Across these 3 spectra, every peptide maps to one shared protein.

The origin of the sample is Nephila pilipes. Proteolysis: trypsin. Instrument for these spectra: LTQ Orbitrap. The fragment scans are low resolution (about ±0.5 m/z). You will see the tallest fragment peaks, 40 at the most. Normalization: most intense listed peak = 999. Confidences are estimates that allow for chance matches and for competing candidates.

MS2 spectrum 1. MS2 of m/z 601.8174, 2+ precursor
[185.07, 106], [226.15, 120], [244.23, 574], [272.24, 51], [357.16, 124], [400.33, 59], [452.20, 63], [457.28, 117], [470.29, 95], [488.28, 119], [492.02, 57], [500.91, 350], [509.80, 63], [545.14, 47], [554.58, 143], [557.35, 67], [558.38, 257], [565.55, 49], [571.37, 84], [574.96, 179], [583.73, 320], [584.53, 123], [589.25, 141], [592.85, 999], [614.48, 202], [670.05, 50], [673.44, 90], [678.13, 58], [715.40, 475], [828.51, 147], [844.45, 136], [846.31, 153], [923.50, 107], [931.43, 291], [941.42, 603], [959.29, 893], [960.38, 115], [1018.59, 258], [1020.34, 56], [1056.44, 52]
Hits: {"SPSSETGSIIPK": 0.99}
Identified fragments:
ion	m/z
b(2)	185.07
y(2)-H2O	226.15
y(2)	244.23
b(3)	272.24
y(3)	357.16
y(4)-H2O	452.20
y(9)-H2O²⁺	457.28
y(4)	470.29
b(5)	488.28
y(10)-H2O²⁺	500.91
y(10)²⁺	509.80
y(5)	557.35
y(11)²⁺	558.38
b(6)-H2O	571.37
b(6)	589.25
precursor-H2O²⁺	592.85
y(6)	614.48
y(7)	715.40
b(9)-H2O	828.51
y(8)	844.45
b(9)	846.31
y(9)	931.43
b(10)-H2O	941.42
b(10)	959.29
b(10)+i	960.38
y(10)	1018.59
b(11)	1056.44

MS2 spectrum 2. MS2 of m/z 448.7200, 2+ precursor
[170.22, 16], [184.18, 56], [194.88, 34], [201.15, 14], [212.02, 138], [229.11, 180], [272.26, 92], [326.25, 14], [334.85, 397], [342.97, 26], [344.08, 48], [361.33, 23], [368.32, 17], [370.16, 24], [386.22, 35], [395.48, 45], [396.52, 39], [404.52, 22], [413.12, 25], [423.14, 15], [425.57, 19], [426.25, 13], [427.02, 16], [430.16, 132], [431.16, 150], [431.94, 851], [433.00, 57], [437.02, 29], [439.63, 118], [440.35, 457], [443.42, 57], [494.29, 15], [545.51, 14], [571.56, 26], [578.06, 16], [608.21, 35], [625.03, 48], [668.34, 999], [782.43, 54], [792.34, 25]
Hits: {"NNPQGNPR": 0.99}
Identified fragments:
ion	m/z
a(2)	201.15
b(2)-NH3	212.02
b(2)	229.11
y(2)	272.26
y(6)²⁺	334.85
y(3)	386.22
precursor-H2O²⁺	439.63
b(6)-NH3	608.21
y(6)	668.34
y(7)	782.43

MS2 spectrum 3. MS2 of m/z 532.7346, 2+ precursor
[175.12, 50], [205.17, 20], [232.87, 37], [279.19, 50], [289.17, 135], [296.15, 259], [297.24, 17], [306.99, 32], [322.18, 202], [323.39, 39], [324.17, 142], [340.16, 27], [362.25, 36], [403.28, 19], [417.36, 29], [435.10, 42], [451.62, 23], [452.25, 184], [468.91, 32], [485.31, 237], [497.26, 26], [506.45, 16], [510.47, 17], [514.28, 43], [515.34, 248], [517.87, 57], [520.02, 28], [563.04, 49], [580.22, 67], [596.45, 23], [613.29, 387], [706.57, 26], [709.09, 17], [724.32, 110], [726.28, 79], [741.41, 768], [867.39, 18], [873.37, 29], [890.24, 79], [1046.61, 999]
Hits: {"C[Carbamidomethyl]YQQYFR": 0.99}
Identified fragments:
ion	m/z
y(1)	175.12
a(2)	296.15
y(2)	322.18
b(2)	324.17
b(3)-NH3	435.10
b(3)	452.25
y(3)	485.31
b(4)	580.22
y(4)	613.29
y(5)-NH3	724.32
b(5)-NH3	726.28
y(5)	741.41
b(6)-NH3	873.37
b(6)	890.24

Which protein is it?
Uncharacterized protein (NCL1_33065, A0A8X6NLL6).

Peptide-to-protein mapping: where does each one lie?
CYQQYFR (31-37), SPSSETGSIIPK (162-173), NNPQGNPR (600-607).

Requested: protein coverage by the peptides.
In residues: 27 of 751, or 4%.